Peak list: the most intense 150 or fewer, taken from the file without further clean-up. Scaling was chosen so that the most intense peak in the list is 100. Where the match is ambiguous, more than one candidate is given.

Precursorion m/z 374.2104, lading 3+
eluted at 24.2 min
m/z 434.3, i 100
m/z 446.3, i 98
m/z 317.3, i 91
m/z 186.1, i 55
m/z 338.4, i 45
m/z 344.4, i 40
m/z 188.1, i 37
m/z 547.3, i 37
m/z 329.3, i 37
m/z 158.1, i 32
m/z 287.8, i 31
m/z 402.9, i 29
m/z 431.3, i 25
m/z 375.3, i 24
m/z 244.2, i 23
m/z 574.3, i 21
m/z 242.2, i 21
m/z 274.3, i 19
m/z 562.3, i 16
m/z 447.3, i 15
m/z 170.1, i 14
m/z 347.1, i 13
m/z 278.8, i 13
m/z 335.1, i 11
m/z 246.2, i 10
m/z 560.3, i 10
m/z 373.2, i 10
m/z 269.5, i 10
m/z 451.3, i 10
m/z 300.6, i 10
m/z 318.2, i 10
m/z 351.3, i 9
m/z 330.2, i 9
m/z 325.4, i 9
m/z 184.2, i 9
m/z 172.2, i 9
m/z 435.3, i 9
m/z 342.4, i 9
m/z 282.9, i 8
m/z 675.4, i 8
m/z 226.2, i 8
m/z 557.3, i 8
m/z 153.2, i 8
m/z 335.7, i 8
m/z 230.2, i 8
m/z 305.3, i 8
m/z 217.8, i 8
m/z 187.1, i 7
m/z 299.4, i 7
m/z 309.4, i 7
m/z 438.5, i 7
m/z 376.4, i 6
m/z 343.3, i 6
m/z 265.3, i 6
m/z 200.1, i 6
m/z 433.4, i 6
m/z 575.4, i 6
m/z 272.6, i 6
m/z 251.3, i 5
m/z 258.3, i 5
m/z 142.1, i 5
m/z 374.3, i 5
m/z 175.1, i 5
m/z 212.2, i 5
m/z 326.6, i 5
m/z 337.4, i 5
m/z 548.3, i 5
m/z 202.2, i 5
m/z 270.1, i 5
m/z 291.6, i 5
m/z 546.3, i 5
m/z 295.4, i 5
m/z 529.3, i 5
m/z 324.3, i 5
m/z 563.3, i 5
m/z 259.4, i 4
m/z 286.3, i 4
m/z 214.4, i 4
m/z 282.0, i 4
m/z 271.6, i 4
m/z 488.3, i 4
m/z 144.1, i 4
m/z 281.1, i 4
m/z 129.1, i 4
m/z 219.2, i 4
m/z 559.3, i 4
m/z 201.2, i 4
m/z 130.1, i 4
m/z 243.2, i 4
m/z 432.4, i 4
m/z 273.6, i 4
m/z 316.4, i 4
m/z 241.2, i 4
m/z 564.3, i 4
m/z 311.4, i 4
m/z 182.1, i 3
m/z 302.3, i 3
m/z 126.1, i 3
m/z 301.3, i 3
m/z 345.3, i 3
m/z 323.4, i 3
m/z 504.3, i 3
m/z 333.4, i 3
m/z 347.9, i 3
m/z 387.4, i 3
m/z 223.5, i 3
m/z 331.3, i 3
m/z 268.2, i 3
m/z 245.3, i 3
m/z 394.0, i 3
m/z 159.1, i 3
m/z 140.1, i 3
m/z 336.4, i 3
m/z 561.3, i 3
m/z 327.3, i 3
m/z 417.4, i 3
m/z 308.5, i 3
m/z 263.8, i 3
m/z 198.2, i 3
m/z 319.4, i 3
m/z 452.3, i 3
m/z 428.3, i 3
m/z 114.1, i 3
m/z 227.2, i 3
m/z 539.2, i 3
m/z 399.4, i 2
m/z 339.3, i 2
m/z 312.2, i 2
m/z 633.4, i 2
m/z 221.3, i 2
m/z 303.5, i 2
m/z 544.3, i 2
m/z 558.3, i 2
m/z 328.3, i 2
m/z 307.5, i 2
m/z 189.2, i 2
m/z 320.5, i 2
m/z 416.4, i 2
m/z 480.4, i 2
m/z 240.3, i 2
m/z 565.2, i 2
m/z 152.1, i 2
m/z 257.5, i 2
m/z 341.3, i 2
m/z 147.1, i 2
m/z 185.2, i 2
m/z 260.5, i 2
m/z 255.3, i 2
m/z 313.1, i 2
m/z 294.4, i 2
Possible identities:
- (itraq8)-ELQEAAR 90%
Modifications: an iTRAQ 8-plex tag on the N-terminus | Molecular formula: C40[13C]7H81N14[15N]O16 | Calculated monoisotopic mass: 1119.6191 Da | Precursor mass error: -8.7 ppm | Cleavages seen: 6 of 6 | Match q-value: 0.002 | Precursor neutral mass: 1119.609 Da | Order taken from the database: none
What each peak is: 158.1 (y1-NH3); 175.1 (y1); 246.2 (y2); 287.8 (y5²⁺); 317.3 (y3); 344.4 (y6²⁺); 402.9 (b4²⁺); 434.3 (b1); 435.3 (b1 iso1); 446.3 (y4); 447.3 (y4 iso1); 547.3 (b2); 548.3 (b2 iso1); 574.3 (y5); 575.4 (y5 iso1); 675.4 (b3)

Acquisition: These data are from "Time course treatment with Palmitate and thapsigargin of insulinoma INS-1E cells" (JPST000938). Taxonomy: Rattus rattus. Sample details: material: INS-1E insulinoma cells; strain: INS-1E. The protease here was trypsin. MS/MS on LTQ Orbitrap Velos, fragmentation by CID. MS2 resolution: low (0.5 m/z tolerance).